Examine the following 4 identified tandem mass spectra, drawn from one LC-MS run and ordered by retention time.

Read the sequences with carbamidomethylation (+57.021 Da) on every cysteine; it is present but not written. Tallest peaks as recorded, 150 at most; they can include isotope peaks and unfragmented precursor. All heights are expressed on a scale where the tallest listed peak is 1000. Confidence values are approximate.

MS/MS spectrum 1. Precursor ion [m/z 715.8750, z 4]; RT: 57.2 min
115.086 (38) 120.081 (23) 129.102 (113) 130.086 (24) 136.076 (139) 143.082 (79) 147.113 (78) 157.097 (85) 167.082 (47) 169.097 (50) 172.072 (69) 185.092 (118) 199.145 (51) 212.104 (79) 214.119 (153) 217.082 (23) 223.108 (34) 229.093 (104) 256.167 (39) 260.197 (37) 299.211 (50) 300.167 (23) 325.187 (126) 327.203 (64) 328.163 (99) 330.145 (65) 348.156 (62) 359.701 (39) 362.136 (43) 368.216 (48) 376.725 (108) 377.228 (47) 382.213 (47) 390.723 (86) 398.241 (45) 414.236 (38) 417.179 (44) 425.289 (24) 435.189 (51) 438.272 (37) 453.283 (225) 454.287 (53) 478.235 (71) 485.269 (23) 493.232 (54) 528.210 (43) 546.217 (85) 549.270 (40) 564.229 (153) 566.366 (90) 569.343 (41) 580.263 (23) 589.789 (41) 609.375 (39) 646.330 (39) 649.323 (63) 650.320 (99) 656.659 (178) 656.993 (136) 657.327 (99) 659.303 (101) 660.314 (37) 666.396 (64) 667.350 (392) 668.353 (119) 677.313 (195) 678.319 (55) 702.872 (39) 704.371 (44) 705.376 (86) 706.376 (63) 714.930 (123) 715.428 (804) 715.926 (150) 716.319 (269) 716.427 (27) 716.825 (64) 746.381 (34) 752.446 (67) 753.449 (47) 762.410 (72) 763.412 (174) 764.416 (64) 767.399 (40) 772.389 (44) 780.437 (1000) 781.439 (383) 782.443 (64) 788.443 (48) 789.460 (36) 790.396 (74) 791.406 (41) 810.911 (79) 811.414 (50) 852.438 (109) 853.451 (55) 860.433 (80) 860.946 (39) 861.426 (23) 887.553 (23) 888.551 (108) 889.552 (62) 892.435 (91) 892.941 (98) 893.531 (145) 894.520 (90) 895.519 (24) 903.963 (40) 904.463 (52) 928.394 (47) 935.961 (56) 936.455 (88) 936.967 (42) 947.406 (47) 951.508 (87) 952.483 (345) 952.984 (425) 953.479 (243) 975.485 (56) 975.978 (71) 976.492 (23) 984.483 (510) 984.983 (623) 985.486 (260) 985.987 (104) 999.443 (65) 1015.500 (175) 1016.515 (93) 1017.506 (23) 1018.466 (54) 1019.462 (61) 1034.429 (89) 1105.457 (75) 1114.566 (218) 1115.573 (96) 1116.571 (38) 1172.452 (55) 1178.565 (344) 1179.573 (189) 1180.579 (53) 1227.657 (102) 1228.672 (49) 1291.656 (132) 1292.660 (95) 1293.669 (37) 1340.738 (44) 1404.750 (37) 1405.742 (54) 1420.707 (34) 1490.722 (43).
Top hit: NGGVKPNIIPSYSELIYYFRAPSM[Oxidation]K
Chance of being right: 99%
Protein match: Xaa-Arg dipeptidase (PM20D2, Q8IYS1) | Taxon: Homo sapiens
Annotated peaks: [(120.081, "immonium F"), (129.102, "y1-H2O"), (130.086, "y1-NH3"), (136.076, "immonium Y"), (147.113, "y1"), (157.097, "internal GV"), (167.082, "internal PS-H2O"), (169.097, "internal AP"), (172.072, "b2"), (185.092, "internal PS"), (212.104, "internal PN"), (214.119, "internal GGV"), (217.082, "internal SE"), (229.093, "b3"), (300.167, "a4"), (325.187, "internal PNI"), (328.163, "b4"), (330.145, "internal PSY-H2O"), (348.156, "internal PSY"), (382.213, "b8-NH3 2+"), (390.723, "b8 2+"), (414.236, "y4-CH4SO"), (435.189, "internal PSYS"), (438.272, "internal PNII"), (453.283, "internal KPNI"), (454.287, "internal KPNI isotope"), (478.235, "y4"), (485.269, "y5-CH4SO"), (493.232, "internal YSEL"), (549.270, "y5"), (564.229, "internal PSYSE"), (589.789, "y9 2+"), (646.330, "y10 2+"), (650.320, "b7-NH3"), (656.659, "y16 3+"), (656.993, "y16 3+ isotope"), (657.327, "y16 3+ 2nd isotope"), (667.350, "b7"), (668.353, "b7 isotope"), (677.313, "internal PSYSEL"), (678.319, "internal PSYSEL isotope"), (702.872, "y11 2+"), (705.376, "y6"), (706.376, "y6 isotope"), (752.446, "a8"), (753.449, "a8 isotope"), (763.412, "b8-NH3"), (764.416, "b8-NH3 isotope"), (767.399, "y12 2+"), (780.437, "b8"), (781.439, "b8 isotope"), (782.443, "b8 2nd isotope"), (788.443, "y7-CH4SO"), (810.911, "y13 2+"), (811.414, "y13 2+ isotope"), (852.438, "y7"), (892.435, "y14 2+"), (892.941, "y14 2+ isotope"), (893.531, "b9"), (903.963, "y15-CH4SO 2+"), (904.463, "y15-CH4SO 2+ isotope"), (935.961, "y15 2+"), (936.455, "y15 2+ isotope"), (951.508, "y8-CH4SO"), (952.483, "y16-CH4SO 2+"), (952.984, "y16-CH4SO 2+ isotope"), (953.479, "y16-CH4SO 2+ 2nd isotope"), (975.485, "y16-H2O 2+"), (975.978, "y16-H2O 2+ isotope"), (984.483, "y16 2+"), (984.983, "y16 2+ isotope"), (985.486, "y16 2+ 2nd isotope"), (985.987, "y16 2+ 3rd isotope"), (1015.500, "y8"), (1114.566, "y9-CH4SO"), (1115.573, "y9-CH4SO isotope"), (1116.571, "y9-CH4SO 2nd isotope"), (1178.565, "y9"), (1179.573, "y9 isotope"), (1180.579, "y9 2nd isotope"), (1227.657, "y10-CH4SO"), (1291.656, "y10"), (1292.660, "y10 isotope"), (1293.669, "y10 2nd isotope"), (1340.738, "y11-CH4SO"), (1404.750, "y11"), (1405.742, "y11 isotope")]

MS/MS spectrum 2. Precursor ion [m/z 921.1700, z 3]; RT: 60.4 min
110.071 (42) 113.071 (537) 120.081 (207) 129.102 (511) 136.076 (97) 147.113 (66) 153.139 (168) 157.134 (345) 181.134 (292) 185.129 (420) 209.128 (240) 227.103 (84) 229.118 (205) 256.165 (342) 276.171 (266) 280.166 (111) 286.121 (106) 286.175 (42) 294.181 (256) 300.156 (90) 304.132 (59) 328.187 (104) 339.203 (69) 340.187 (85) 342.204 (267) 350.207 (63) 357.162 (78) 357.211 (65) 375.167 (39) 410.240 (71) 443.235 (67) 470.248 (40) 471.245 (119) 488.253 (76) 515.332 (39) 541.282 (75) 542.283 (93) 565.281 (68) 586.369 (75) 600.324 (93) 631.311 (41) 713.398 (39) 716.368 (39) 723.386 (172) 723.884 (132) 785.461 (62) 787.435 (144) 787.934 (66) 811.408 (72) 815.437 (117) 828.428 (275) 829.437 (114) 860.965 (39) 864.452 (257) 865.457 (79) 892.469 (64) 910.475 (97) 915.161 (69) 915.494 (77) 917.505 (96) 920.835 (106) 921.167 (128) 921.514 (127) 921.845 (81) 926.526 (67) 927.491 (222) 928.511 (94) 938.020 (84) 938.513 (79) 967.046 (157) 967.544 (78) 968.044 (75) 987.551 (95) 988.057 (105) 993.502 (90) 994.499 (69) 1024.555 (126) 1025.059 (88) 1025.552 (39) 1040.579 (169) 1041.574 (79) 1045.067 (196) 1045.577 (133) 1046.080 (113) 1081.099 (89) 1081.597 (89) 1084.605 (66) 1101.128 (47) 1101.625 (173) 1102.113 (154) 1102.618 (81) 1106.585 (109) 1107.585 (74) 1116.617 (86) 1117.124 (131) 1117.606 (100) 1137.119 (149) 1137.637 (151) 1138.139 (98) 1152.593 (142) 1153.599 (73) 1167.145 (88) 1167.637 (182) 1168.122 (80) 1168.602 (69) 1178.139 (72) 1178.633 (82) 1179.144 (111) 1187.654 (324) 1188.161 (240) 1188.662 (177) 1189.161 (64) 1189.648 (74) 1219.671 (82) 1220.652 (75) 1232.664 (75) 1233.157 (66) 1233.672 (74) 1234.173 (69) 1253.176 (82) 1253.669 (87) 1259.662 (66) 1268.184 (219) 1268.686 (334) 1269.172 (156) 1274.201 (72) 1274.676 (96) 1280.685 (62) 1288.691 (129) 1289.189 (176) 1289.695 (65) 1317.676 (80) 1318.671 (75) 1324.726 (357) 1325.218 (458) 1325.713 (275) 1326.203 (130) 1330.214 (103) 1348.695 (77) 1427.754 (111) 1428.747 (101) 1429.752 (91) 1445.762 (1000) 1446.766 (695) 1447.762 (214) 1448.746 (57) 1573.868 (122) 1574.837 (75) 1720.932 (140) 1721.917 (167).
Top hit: [Acetyl]-ALAMTALDVIFKPELLEGIREDFK
Chance of being right: 99%
Protein match: Xaa-Arg dipeptidase (PM20D2, Q8IYS1) | Taxon: Homo sapiens
Annotated peaks: [(120.081, "immonium F"), (129.102, "y1-H2O"), (147.113, "y1"), (209.128, "b2-H2O"), (276.171, "y2-H2O"), (280.166, "b3-H2O"), (286.121, "internal AMT-H2O"), (286.175, "internal TAL"), (294.181, "y2"), (300.156, "internal ALD"), (304.132, "internal AMT"), (328.187, "internal LDV"), (340.187, "internal PEL"), (375.167, "internal AMTA"), (488.253, "y8-H2O 2+"), (723.386, "y12 2+"), (723.884, "y12 2+ isotope"), (787.435, "y13 2+"), (787.934, "y13 2+ isotope"), (811.408, "b8-H2O"), (860.965, "y14 2+"), (864.452, "y7"), (865.457, "y7 isotope"), (910.475, "b9-H2O"), (915.161, "prec-H2O 3+"), (915.494, "prec-H2O 3+ isotope"), (917.505, "y15 2+"), (921.167, "prec 3+"), (967.046, "y16 2+"), (967.544, "y16 2+ isotope"), (968.044, "y16 2+ 2nd isotope"), (993.502, "y8"), (994.499, "y8 isotope"), (1024.555, "y17 2+"), (1025.059, "y17 2+ isotope"), (1025.552, "y17 2+ 2nd isotope"), (1081.099, "y18 2+"), (1081.597, "y18 2+ isotope"), (1106.585, "y9"), (1107.585, "y9 isotope"), (1116.617, "y19 2+"), (1117.124, "y19 2+ isotope"), (1167.145, "y20 2+"), (1167.637, "y20 2+ isotope"), (1219.671, "y10"), (1232.664, "y21 2+"), (1233.157, "y21 2+ isotope"), (1259.662, "y22-NH3 2+"), (1268.184, "y22 2+"), (1268.686, "y22 2+ isotope"), (1324.726, "y23 2+"), (1325.218, "y23 2+ isotope"), (1325.713, "y23 2+ 2nd isotope"), (1427.754, "y12-H2O"), (1428.747, "y12-H2O isotope"), (1429.752, "y12-H2O 2nd isotope"), (1445.762, "y12"), (1446.766, "y12 isotope"), (1447.762, "y12 2nd isotope"), (1573.868, "y13"), (1720.932, "y14")]

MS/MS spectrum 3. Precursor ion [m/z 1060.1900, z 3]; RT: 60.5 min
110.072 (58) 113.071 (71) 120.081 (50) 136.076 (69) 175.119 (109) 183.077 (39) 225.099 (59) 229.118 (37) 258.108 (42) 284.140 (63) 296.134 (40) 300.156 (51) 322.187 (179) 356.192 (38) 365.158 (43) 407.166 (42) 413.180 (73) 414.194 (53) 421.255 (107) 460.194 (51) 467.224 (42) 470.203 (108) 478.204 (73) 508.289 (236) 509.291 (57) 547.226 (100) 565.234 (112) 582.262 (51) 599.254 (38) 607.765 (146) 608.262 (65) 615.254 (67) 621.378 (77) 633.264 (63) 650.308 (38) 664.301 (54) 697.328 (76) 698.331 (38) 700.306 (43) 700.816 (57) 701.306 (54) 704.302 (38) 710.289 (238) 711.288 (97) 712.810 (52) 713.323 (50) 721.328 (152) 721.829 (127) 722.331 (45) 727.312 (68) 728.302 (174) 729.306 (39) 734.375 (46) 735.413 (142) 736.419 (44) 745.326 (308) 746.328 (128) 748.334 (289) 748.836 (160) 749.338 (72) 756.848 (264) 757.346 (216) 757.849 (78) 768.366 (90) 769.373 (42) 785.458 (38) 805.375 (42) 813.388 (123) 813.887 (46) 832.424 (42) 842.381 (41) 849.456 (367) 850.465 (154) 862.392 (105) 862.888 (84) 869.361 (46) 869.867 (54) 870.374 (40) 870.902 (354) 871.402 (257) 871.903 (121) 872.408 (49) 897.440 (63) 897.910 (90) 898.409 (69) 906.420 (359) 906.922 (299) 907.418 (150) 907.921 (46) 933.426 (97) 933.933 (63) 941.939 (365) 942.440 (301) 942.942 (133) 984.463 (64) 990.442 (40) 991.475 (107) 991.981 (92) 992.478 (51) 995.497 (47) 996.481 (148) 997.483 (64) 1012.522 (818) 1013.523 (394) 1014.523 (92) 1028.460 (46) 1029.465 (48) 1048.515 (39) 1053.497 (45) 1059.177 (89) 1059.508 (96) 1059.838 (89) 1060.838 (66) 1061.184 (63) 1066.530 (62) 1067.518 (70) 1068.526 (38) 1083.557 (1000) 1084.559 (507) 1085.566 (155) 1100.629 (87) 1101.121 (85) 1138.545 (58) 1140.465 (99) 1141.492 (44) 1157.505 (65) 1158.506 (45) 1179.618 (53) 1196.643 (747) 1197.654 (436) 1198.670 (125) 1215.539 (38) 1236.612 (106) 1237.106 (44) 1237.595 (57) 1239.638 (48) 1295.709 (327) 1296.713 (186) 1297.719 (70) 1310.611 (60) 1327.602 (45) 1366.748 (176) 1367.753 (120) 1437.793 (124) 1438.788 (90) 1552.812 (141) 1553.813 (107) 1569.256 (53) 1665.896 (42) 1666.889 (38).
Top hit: [Acetyl]-ASHSASYPWEGLNALDAAVLAYNNLSVFR
Chance of being right: 99%
Protein match: Xaa-Arg dipeptidase (PM20D2, Q8IYS1) | Taxon: Homo sapiens
Annotated peaks: [(110.072, "immonium H"), (120.081, "immonium F"), (136.076, "immonium Y"), (175.119, "y1"), (183.077, "b2-H2O"), (225.099, "internal SH"), (229.118, "internal LD"), (258.108, "internal DAA"), (284.140, "internal PW"), (296.134, "internal HSA"), (300.156, "internal EGL"), (322.187, "y2"), (356.192, "internal GLNA"), (407.166, "b4-H2O"), (413.180, "b8-H2O 2+"), (421.255, "y3"), (470.203, "internal PWEG"), (478.204, "b5-H2O"), (508.289, "y4"), (509.291, "y4 isotope"), (565.234, "b6-H2O"), (599.254, "b11-H2O 2+"), (621.378, "y5"), (697.328, "internal PWEGLN"), (698.331, "internal PWEGLN isotope"), (712.810, "b13-H2O 2+"), (728.302, "b7-H2O"), (729.306, "b7-H2O isotope"), (735.413, "y6"), (736.419, "y6 isotope"), (748.334, "b14-H2O 2+"), (748.836, "b14-H2O 2+ isotope"), (749.338, "b14-H2O 2+ 2nd isotope"), (805.375, "b15-NH3 2+"), (832.424, "y7-NH3"), (849.456, "y7"), (850.465, "y7 isotope"), (862.392, "b16-H2O 2+"), (862.888, "b16-H2O 2+ isotope"), (897.910, "b17-H2O 2+"), (898.409, "b17-H2O 2+ isotope"), (933.426, "b18-H2O 2+"), (933.933, "b18-H2O 2+ isotope"), (995.497, "y8-NH3"), (1012.522, "y8"), (1013.523, "y8 isotope"), (1014.523, "y8 2nd isotope"), (1066.530, "y9-NH3"), (1083.557, "y9"), (1084.559, "y9 isotope"), (1085.566, "y9 2nd isotope"), (1140.465, "b10-H2O"), (1179.618, "y10-NH3"), (1196.643, "y10"), (1197.654, "y10 isotope"), (1295.709, "y11"), (1296.713, "y11 isotope"), (1297.719, "y11 2nd isotope"), (1366.748, "y12"), (1367.753, "y12 isotope"), (1437.793, "y13"), (1438.788, "y13 isotope"), (1552.812, "y14"), (1553.813, "y14 isotope"), (1665.896, "y15"), (1666.889, "y15 isotope")]

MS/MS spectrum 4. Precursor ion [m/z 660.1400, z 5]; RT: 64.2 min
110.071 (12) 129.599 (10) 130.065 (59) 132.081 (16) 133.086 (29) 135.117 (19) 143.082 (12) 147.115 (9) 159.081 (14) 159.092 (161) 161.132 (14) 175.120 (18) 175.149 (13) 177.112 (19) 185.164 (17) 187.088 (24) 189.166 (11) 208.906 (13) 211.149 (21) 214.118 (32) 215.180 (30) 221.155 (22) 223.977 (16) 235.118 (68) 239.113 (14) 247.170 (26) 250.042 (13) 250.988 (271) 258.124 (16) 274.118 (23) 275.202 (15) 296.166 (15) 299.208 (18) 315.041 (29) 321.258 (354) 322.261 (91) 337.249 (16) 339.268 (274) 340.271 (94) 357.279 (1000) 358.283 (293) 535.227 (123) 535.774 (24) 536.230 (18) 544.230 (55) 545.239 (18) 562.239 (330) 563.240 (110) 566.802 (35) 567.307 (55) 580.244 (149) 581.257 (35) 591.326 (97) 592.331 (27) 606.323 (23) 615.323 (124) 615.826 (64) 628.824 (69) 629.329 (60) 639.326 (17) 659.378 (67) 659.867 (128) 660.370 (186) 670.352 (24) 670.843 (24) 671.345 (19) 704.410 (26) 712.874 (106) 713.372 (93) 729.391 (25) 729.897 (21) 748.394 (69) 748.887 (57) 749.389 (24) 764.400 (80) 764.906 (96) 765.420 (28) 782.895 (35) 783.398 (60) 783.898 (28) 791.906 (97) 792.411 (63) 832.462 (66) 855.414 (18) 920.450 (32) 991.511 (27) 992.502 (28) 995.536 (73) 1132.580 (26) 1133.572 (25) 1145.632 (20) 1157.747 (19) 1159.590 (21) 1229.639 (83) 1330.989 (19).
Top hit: VLTHFFEREPPAASWAVQ[Deamidated]PHYQLPTAFR
Chance of being right: 90%
Other contenders: VLTHFFEREPPAASWAVQPHYQLPTAFR with an M+1 precursor (10%)
Protein match: Xaa-Arg dipeptidase (PM20D2, Q8IYS1) | Taxon: Homo sapiens
Annotated peaks (first sequence): [(110.071, "immonium H"), (159.092, "immonium W"), (175.120, "y1"), (185.164, "a2"), (296.166, "y5 2+"), (566.802, "y9 2+"), (591.326, "y5"), (592.331, "y5 isotope"), (606.323, "y10-H2O 2+"), (615.323, "y10 2+"), (615.826, "y10 2+ isotope"), (628.824, "b10 2+"), (629.329, "b10 2+ isotope"), (639.326, "internal PHYQL"), (670.843, "y11-H2O 2+"), (671.345, "y11-H2O 2+ isotope"), (704.410, "y6"), (712.874, "b12 2+"), (713.372, "b12 2+ isotope"), (729.391, "y12 2+"), (729.897, "y12 2+ isotope"), (748.394, "b13 2+"), (764.906, "y13 2+"), (782.895, "b14-H2O 2+"), (783.398, "b14-NH3 2+"), (783.898, "b14-NH3 2+ isotope"), (791.906, "b14 2+"), (792.411, "b14 2+ isotope"), (832.462, "y7"), (920.450, "b16 2+"), (992.502, "b26 3+"), (995.536, "y8"), (1132.580, "y9"), (1159.590, "b9"), (1229.639, "y10")]

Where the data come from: The biological source of the sample is Homo sapiens. Digest: trypsin. Fragmentation = HCD.